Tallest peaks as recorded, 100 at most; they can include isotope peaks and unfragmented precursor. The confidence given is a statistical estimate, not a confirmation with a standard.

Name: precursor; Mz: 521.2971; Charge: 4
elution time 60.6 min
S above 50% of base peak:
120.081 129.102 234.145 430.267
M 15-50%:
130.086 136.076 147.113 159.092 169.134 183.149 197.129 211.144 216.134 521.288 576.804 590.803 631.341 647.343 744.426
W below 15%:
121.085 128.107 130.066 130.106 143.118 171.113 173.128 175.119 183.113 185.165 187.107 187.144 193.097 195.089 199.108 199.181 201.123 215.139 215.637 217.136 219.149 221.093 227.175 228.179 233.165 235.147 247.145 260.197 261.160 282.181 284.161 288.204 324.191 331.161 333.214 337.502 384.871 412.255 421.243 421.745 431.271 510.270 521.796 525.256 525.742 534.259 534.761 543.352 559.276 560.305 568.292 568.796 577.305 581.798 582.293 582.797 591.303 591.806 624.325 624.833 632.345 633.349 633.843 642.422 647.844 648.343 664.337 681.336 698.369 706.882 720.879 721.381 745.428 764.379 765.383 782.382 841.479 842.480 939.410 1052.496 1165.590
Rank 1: KSDVEKEGHGILFVIPVSK (very high, 99%)
Mods: none
Elemental formula: C95H156N24O28
Matched intensity: 65%
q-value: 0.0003
Source protein: Regulatory protein, P-II family (TDE_0322, Q73QX1)
Order taken from the database: K1-S2, V4-E5, K6-H9
Fragment ions:
120.081 immonium F
121.085 immonium F iso1
129.102 y1-18
130.086 y1-17
130.106 y1-18 iso1
143.118 internal GI-28
147.113 y1
169.134 internal PV-28
171.113 internal GI
183.149 internal IP-28
187.107 internal VS
195.089 internal GH
197.129 internal PV
199.108 b2-17
199.181 internal IL-28
211.144 internal IP
215.637 y4^2+
216.134 b2
217.136 b2 iso1
219.149 internal FV-28
227.175 internal IL
233.165 internal LF-28
234.145 y2
235.147 y2 iso1
247.145 internal FV
261.160 internal LF
284.161 internal PVS
331.161 b3
333.214 y3
337.502 b9^3+
412.255 y4-18
430.267 y4
431.271 y4 iso1
525.256 b10-18^2+
525.742 b10-17^2+
534.259 b10^2+
534.761 b10^2+ iso1
543.352 y5
559.276 b5
581.798 b11-18^2+
582.293 b11-17^2+
582.797 b11-17^2+ iso1
590.803 b11^2+
591.303 b11^2+ iso1
591.806 b11^2+ iso2
642.422 y6
647.343 b12^2+
647.844 b12^2+ iso1
648.343 b12^2+ iso2
720.879 b13^2+
721.381 b13^2+ iso1

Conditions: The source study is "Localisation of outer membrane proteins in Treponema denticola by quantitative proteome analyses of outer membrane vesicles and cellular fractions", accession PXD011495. The analysed material came from Treponema denticola ATCC 35405. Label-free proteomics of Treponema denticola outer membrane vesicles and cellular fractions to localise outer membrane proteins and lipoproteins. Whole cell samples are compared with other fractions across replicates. Sample conditions: strain: ATCC 35405. Cleaved with trypsin. Which instrument? Q Exactive.